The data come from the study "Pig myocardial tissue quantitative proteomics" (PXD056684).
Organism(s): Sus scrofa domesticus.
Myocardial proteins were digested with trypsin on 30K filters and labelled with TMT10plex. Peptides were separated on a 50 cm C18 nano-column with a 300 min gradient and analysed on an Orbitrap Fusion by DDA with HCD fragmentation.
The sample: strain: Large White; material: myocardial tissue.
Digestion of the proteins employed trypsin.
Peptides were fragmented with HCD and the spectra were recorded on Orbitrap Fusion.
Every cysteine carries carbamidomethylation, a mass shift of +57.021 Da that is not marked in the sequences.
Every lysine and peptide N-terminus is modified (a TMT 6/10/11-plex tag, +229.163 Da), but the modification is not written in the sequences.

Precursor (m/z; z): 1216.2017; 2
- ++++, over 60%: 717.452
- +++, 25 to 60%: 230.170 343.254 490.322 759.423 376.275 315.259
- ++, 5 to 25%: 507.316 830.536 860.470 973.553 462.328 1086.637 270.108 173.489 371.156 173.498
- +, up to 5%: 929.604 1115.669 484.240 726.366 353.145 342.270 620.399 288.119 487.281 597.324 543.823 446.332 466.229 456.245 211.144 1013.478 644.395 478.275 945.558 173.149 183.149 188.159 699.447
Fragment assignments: 376.275: y1, 507.316: y2, 620.399: y3, 717.452: y4, 830.536: y5, 929.604: y6, 1115.669: y8, 343.254: b1, 490.322: b2, 644.395: b4, 759.423: b5, 860.470: b6, 973.553: b7, 1086.637: b8, 315.259: a1, 462.328: a2, 945.558: a7, 183.149: int(IP-CO), 211.144: int(IP), 270.108: int(PGD), 288.119: int(ETG), 371.156: int(PGDT), 484.240: int(PGDTI), 597.324: int(PGDTIL), 230.170: intact tag
Putative IDs: {"IFPGDTILETGEVIPLMK": "very high"}
Molecular formula: C107[13C]8H189N21[15N]2O31S
Matched intensity: 90%
Neutral mass: 2430.389 Da